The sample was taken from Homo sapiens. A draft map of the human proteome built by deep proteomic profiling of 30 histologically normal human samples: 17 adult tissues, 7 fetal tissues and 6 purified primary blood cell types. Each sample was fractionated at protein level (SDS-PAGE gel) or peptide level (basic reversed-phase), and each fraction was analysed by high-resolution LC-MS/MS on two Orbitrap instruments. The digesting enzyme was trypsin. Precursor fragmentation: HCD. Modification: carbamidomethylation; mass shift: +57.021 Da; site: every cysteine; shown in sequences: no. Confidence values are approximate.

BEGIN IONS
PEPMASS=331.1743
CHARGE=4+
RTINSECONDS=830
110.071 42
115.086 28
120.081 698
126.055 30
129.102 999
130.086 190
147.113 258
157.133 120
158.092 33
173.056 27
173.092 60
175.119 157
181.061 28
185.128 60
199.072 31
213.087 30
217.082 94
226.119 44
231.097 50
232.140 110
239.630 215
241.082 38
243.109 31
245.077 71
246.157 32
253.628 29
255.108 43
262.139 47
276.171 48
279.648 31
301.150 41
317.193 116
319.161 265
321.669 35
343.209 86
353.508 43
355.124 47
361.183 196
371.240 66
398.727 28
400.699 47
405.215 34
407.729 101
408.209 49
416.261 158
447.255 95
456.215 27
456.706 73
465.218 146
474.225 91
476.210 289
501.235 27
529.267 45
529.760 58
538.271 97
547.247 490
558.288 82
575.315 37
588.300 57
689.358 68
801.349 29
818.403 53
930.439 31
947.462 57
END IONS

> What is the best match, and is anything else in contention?
VFKEENQKGDK, 99%

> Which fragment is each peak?
y1-H2O 129.102
imm F 120.081
y3 319.161
y1 147.113
y1-NH3 130.086
y8-H2O++ 465.218
y9++ 538.271
y4 447.255
y8++ 474.225
y5-NH3 558.288
y6 689.358
y9-NH3++ 529.760
y7 818.403
y10+++ 408.209
y2 262.139
y7-H2O++ 400.699
y9-H2O++ 529.267
y3-H2O 301.150
y5 575.315
FKE internal 405.215
y5-NH3++ 279.648